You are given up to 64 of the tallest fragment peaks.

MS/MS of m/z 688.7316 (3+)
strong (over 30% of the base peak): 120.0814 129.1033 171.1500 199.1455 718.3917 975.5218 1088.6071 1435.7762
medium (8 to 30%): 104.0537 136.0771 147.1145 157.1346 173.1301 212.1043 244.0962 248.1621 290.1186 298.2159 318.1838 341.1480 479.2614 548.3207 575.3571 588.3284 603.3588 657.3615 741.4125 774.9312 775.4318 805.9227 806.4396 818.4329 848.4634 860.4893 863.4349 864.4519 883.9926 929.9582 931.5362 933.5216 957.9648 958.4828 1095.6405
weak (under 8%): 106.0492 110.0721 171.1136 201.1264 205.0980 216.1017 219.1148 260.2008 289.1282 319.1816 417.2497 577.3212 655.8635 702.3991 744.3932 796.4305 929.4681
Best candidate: VVVAFIPNEPPRWPTLTK (prob. 90%)
Formula: C99H154N24O24; Calculated mass: 2063.1568 Da; Precursor mass error: +7.8 ppm; Matched intensity: 53%; Backbone bonds with an ion: 8 of 17; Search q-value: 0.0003; Neutral mass: 2063.173 Da
Assigned peaks: 718.3917 (y12++), 171.1500 (a2), 120.0814 (imm. F), 199.1455 (b2), 1435.7762 (y12), 129.1033 (y1-H2O), 318.1838 (internal VAF), 1095.6405 (y9), 883.9926 (y15++), 298.2159 (b3), 775.4318 (y13++ M+1), 341.1480 (internal PNE), 212.1043 (internal PN), 147.1145 (y1), 933.5216 (y16++), 548.3207 (y9++), 774.9312 (y13++), 248.1621 (y2), 848.4634 (y14++), 244.0962 (internal NE), 171.1136 (internal VA), 417.2497 (internal VVAF), 219.1148 (internal AF)
Probably mixed in: AAM(ox)LDGDLPAFLK [z=2] - 260.2008 (y2), 290.1186 (b3), 575.3571 (y5), 860.4893 (y8), 975.5218 (y9), 1088.6071 (y10)

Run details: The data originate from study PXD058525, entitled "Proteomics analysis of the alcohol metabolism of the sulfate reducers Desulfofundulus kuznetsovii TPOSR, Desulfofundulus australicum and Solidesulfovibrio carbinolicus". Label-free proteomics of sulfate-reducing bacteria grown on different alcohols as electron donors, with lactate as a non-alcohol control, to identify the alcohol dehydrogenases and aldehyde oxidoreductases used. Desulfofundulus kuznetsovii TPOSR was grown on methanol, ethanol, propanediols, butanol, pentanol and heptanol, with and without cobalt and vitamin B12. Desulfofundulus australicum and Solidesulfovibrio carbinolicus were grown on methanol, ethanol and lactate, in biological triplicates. Enzymatic digestion was performed using trypsin. Peptides were fragmented with HCD and the spectra were recorded on Orbitrap Exploris 480.